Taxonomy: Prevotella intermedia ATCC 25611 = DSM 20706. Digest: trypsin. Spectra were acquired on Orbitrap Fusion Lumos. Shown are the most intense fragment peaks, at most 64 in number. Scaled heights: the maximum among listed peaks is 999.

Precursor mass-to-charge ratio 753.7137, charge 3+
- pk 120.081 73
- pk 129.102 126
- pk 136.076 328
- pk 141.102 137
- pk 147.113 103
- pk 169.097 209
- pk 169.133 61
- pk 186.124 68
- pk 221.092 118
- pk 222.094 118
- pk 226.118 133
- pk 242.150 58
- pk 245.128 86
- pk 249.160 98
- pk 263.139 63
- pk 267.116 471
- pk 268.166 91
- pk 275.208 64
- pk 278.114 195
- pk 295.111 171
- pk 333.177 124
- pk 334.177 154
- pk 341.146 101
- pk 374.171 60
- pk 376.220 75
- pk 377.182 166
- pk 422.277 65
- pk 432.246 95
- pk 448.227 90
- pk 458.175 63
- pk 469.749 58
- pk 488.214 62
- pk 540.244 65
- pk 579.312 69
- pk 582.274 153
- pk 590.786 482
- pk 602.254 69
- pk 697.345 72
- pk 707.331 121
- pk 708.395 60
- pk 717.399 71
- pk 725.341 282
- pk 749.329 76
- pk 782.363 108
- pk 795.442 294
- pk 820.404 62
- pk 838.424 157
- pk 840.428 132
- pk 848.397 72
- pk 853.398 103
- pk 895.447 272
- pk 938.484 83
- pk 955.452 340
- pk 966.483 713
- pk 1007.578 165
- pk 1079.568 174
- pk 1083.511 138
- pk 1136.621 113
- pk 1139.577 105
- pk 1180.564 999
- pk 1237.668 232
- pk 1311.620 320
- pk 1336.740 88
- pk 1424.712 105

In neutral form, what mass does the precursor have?
The neutral mass is 2258.119 Da, from (m/z − 1.00728) × 3.

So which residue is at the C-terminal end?
K, lysine.

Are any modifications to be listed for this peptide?
Yes, the peptide carries carbamidomethylation on C4.

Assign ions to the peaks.
120.081 -> imm. F; 129.102 -> y_1-H2O; 147.113 -> y_1; 226.118 -> int. PQ; 242.150 -> int. IGA; 333.177 -> y_3; 341.146 -> int. PQD; 432.246 -> y_4; 448.227 -> b_8^2; 488.214 -> int. PQDF; 579.312 -> y_5; 582.274 -> y_10-NH3^2; 590.786 -> y_10^2; 602.254 -> int. PQDFN; 697.345 -> a_6; 707.331 -> b_6-H2O; 725.341 -> b_6; 749.329 -> int. PQDFNF; 838.424 -> b_7; 840.428 -> y_7; 895.447 -> b_8; 938.484 -> a_9; 955.452 -> y_8; 966.483 -> b_9; 1079.568 -> b_10; 1083.511 -> y_9; 1180.564 -> y_10

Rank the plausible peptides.
IHQC[Carbamidomethyl]SVIGALPQDFNFVGEK - 98%
Probable co-eluting peptide: MYYNVYIGDNTEPFEFKK/3 at m/z 753.35, with 275.208 -> y_2; 295.111 -> b_2; 422.277 -> y_3; 458.175 -> b_3; 795.442 -> y_6; 1139.577 -> y_9; 1311.620 -> y_11; 1424.712 -> y_12